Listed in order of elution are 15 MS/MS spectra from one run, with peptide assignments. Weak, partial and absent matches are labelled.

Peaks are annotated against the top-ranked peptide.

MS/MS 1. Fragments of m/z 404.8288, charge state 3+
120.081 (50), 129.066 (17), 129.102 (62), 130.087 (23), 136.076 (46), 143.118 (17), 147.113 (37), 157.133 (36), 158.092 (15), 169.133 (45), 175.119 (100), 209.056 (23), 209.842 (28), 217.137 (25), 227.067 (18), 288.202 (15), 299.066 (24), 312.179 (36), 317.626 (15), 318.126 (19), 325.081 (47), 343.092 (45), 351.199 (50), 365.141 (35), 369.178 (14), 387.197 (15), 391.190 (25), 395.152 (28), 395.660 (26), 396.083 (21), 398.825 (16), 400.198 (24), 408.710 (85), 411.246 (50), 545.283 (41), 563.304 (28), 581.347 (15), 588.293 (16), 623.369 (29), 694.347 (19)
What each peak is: y1 +R = 175.119; y4 +PSW = 545.283; y5^2+ +R = 351.199; y6^2+ +D = 408.710; b2 +GA = 129.066; y1-NH3 = 158.092; y6-NH3^2+ = 400.198; p-H2O^3+ = 398.825
Candidate sequences:
1. GADDDRPSWR and a calcium ion in place of two protons (+37.947 Da), position not fixed by the fragments	90%

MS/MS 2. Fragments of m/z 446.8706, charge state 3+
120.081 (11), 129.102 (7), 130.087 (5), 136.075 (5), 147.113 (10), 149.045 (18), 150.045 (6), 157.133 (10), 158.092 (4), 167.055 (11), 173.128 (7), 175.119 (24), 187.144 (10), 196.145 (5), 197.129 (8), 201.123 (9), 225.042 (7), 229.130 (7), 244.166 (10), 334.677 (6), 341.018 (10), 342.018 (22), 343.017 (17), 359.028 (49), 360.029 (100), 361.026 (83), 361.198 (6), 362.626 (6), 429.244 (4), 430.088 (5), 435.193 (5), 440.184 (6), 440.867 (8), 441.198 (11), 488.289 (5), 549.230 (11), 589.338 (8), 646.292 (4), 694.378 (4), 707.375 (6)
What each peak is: no ion series assigned
Candidate sequences: unidentified

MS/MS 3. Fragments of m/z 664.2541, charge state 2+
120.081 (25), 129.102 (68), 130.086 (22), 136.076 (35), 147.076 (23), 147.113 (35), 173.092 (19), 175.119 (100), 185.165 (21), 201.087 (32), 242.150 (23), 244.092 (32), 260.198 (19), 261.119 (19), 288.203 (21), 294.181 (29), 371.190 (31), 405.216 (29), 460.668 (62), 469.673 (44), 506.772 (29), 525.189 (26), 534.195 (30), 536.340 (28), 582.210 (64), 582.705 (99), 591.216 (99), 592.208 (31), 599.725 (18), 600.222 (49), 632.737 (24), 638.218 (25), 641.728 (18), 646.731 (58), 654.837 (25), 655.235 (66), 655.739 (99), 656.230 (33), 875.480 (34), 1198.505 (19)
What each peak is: y1 +Q = 147.076; y2 +N = 261.119; b2 +EA = 201.087; y2-NH3 = 244.092; a2 = 173.092; p-H2O^2+ = 655.235; p-NH3^2+ = 655.739
Candidate sequences:
1. EALQDVEDENQ plus a calcium ion in place of two protons (+37.947 Da), site not determined	40%

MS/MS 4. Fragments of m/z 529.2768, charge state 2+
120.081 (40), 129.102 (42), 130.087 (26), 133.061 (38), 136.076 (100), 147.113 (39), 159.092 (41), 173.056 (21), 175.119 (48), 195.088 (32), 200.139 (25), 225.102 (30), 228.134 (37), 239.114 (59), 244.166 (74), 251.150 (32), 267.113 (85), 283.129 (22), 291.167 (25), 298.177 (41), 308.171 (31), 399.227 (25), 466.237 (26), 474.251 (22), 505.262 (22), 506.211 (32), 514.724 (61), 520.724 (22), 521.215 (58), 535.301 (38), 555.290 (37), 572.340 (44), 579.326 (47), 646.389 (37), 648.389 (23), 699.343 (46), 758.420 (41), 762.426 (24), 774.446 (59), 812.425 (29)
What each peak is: y1 +N = 133.061; b2 +LH = 251.150; b3 +G = 308.171; b5 +LN = 535.301; b6 +I = 648.389; b7 +N = 762.426; Y immonium = 136.076
Candidate sequences:
1. LHGLNINYN	85%

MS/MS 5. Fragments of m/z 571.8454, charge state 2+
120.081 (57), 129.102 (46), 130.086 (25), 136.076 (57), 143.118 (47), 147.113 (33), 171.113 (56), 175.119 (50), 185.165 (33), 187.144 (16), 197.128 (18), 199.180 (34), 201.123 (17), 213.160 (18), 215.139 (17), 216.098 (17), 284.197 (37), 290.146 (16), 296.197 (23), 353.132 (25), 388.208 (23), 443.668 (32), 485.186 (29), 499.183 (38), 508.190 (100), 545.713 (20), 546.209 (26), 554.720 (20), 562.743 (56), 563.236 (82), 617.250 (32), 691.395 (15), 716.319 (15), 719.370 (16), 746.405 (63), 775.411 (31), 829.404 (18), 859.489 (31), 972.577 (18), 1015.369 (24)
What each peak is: y1 +K = 147.113; y7 = 746.405; y8 +I = 859.489; y9 +L = 972.577; b2 +AV = 171.113; b3 +L = 284.197; y1-H2O = 129.102; y1-NH3 = 130.086; a2 = 143.118
Candidate sequences:
1. AVLISEAQAIK	85%

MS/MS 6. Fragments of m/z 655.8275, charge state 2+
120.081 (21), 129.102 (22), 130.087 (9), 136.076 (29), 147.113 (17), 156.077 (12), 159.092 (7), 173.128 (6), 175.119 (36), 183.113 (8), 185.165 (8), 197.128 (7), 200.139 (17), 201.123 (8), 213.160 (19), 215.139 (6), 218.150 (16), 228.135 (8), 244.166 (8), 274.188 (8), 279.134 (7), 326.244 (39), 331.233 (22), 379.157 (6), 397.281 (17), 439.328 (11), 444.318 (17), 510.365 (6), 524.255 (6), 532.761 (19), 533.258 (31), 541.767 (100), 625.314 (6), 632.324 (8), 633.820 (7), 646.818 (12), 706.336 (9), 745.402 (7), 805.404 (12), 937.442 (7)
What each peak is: no ion series assigned
Candidate sequences: not identified

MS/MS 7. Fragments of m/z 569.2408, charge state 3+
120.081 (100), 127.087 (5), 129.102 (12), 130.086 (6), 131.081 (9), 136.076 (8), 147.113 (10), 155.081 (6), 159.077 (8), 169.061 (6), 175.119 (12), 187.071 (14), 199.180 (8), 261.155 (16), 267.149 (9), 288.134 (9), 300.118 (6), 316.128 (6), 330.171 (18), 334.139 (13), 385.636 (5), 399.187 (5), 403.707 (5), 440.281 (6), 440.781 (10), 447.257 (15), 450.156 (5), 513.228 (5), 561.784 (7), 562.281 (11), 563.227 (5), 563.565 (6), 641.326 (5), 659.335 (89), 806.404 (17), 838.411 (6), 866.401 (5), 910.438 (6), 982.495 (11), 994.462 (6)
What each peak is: no ion series assigned
Candidate sequences: no reliable match

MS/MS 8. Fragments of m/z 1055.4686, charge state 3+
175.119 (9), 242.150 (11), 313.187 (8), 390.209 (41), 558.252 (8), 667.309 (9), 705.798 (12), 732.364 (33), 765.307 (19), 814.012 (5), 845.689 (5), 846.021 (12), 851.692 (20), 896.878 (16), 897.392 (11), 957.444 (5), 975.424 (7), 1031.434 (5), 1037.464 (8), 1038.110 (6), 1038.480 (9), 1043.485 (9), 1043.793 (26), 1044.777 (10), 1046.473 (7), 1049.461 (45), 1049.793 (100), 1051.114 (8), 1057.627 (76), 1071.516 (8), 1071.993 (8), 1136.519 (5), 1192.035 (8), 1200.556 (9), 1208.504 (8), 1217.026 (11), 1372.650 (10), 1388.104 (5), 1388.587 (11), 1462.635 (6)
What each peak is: y1 +R = 175.119; y4 +SAG = 390.209; y8 = 732.364; y15 = 1372.650; y23^2+ = 1071.516; y25^2+ +EE = 1200.556; b2 +LQ = 242.150; b3 +A = 313.187; b7 = 765.307; b17^2+ = 896.878; b24^2+ = 1217.026; b28^2+ = 1388.104; y25-NH3^2+ = 1192.035; b24-NH3^2+ = 1208.504; p-H2O^3+ = 1049.461; p-NH3^3+ = 1049.793
Candidate sequences:
1. LQAALDDEEAGGRPAMEPGNGSLDLGGDSAGR, carrying a calcium ion in place of two protons (+37.947 Da) at an undetermined site	40%

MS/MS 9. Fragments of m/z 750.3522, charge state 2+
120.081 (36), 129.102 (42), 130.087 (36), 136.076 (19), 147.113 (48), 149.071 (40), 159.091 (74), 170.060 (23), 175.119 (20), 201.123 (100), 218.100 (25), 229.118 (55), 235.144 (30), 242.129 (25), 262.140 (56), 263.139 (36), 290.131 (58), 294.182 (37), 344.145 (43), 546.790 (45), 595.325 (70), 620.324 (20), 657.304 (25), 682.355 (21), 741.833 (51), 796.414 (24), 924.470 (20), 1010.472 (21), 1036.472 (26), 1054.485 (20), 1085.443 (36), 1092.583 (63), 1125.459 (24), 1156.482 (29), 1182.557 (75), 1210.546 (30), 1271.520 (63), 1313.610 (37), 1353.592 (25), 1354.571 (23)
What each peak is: no ion series assigned
Candidate sequences: unknown

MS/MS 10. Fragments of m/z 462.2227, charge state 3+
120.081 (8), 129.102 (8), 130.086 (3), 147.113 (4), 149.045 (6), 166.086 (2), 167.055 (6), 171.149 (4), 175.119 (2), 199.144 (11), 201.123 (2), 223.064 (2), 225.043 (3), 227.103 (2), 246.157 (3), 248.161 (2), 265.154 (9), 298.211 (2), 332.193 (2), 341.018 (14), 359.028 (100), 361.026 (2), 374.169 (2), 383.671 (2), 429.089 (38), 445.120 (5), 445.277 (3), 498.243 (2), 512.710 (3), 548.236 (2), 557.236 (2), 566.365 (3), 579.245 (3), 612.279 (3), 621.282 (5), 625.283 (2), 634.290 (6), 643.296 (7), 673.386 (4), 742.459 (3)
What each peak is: y1 +K = 147.113; y2 +T = 248.161; y11^2+ = 643.296; y1-NH3 = 130.086; y8-NH3^2+ = 498.243; y11-H2O^2+ = 634.290; a2 = 129.102
Candidate sequences:
1. VGTDLLEEEITK, carrying a calcium ion in place of two protons (+37.947 Da) at an undetermined site	40%

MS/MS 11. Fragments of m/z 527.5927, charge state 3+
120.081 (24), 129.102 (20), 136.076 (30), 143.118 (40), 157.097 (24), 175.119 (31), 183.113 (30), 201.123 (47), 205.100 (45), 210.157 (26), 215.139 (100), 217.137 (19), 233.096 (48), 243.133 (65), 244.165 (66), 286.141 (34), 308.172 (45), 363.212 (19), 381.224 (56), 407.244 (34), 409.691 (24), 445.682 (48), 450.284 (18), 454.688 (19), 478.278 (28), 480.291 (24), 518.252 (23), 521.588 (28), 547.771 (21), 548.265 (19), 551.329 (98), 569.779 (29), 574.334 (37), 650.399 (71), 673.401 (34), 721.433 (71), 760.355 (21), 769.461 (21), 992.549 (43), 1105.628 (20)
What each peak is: y1 +R = 175.119; y5 = 574.334; y6 +V = 673.401; y11^2+ = 569.779; a2 = 201.123; p-H2O^3+ = 521.588
Candidate sequences:
1. EVDVGLAADVGTLQR + a calcium ion in place of two protons (+37.947 Da) (site open)	40%

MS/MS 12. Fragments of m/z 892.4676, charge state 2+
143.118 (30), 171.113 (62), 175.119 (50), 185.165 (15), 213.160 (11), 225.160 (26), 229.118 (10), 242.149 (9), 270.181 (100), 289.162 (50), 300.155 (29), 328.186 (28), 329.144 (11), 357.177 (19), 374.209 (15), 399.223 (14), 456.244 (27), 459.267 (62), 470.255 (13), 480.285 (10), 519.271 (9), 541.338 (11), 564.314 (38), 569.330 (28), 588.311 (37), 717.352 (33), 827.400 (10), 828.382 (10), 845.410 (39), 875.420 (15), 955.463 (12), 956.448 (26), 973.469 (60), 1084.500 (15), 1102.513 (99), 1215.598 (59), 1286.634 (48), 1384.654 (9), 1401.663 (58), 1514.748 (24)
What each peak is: y1 +R = 175.119; y2 +N = 289.162; y4 +GI = 459.267; y5 +E = 588.311; y6 +E = 717.352; y7 +Q = 845.410; y8 +Q = 973.469; y9 +E = 1102.513; y10 +L = 1215.598; y11 +A = 1286.634; y12 +D = 1401.663; y13 +L = 1514.748; b2 +GI = 171.113; b3 +V = 270.181; b6 +LDA = 569.330; y7-H2O = 827.400; y7-NH3 = 828.382; y8-H2O = 955.463; y8-NH3 = 956.448; y9-H2O = 1084.500; b5-H2O = 480.285; a2 = 143.118; a6 = 541.338; internal-IV-CO = 185.165; internal-IV = 213.160; internal-LD = 229.118; internal-LDA = 300.155; internal-VLD = 328.186; internal-VLDA = 399.223
Candidate sequences:
1. GIVLDALEQQEEGINR	99%

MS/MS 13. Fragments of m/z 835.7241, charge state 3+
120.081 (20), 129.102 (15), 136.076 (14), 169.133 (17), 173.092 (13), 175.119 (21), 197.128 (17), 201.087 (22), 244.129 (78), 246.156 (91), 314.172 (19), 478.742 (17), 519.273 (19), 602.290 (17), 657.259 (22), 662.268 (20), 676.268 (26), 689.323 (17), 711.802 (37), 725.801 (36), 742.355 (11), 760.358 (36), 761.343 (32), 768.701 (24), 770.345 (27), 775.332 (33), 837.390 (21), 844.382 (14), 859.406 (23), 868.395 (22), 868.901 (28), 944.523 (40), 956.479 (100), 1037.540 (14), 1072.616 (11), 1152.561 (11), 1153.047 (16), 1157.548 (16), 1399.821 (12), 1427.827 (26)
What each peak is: y1 +R = 175.119; y2 +A = 246.156; y6 = 602.290; y7 +S = 689.323; y8 +A = 760.358; y10 +PV = 956.479; y10^2+ = 478.742; y17^2+ = 868.395; b5 = 657.259; b6 +I = 770.345; b11^2+ = 676.268; b12^2+ +V = 725.801; b13^2+ +V = 775.332; y8-H2O = 742.355; y11-H2O = 1037.540; y11-H2O^2+ = 519.273; y17-H2O^2+ = 859.406; internal-VP-CO = 169.133; internal-VP = 197.128; F immonium = 120.081; y17^2+ isotope = 868.901
Candidate sequences:
1. FNEEHIPDSPFVVPVASPSGDAR plus a potassium ion in place of a proton (+37.956 Da), site not determined	40%

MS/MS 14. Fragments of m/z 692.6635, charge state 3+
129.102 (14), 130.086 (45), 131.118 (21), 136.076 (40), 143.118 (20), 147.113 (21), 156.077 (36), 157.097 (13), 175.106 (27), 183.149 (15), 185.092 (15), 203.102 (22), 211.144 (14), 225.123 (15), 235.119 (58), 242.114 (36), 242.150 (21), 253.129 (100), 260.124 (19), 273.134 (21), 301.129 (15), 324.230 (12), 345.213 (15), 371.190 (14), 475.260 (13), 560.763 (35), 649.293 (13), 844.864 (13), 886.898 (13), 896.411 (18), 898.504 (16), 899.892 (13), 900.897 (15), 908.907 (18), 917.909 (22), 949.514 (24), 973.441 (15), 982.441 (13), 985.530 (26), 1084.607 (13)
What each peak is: no ion series assigned
Candidate sequences: unassigned

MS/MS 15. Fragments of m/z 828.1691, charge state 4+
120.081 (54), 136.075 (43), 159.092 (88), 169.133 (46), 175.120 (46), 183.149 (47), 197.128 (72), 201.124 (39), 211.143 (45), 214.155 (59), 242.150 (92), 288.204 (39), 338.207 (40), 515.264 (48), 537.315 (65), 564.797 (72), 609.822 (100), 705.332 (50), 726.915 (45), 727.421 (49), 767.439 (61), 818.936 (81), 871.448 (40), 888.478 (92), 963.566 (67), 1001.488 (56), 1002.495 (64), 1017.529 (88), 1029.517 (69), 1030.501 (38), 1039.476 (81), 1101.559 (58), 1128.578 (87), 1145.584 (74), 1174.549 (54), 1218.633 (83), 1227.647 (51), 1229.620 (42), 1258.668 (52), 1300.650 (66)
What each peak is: y1 +R = 175.120; y5 = 537.315; y20^2+ = 1039.476; b9 = 767.439; b11 +PV = 963.566; b17-H2O^2+ = 727.421; F immonium = 120.081
Candidate sequences:
1. KPAAGLSAAPVPTAPAAGAPLMDFGNDFVPPAPR + a calcium ion in place of two protons (+37.947 Da) (site open)	40%

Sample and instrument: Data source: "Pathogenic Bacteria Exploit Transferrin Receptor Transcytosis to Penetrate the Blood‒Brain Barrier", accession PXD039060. Sample source (organism): Homo sapiens. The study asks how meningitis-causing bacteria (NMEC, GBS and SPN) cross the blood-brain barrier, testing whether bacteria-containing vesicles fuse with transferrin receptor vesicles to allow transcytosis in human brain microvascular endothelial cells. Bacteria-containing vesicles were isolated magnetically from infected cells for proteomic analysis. Bacteria cross-linked to magnetic beads infected HBMECs (4 h); cells lysed by needle, bacteria-containing vesicles isolated magnetically, boiled in SDS buffer, SDS-PAGE; LC-MS/MS on Q Exactive HF, Proteome Discoverer. Conditions of this sample: strain: HBMEC (human brain microvascular endothelial cells). Proteins were digested with trypsin. Spectra were acquired by HCD fragmentation; the instrument was Q Exactive HF.